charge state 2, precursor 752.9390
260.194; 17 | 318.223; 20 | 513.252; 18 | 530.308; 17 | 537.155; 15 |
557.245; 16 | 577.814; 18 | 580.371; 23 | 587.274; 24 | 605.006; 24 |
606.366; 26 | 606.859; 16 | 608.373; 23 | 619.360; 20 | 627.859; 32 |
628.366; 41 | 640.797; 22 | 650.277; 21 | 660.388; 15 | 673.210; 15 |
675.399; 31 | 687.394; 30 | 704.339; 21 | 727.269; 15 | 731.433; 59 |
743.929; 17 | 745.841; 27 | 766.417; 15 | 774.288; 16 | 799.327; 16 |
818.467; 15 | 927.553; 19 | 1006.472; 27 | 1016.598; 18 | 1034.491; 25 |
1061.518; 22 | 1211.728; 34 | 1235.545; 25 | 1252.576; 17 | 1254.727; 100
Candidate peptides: not identified
Measured neutral mass: 1503.863 Da

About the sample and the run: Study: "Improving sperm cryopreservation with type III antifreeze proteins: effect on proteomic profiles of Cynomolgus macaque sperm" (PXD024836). Sample details: organism: Macaca fascicularis; material: sperm. Proteins were digested with trypsin. Measurements were performed with timsTOF Pro as the instrument.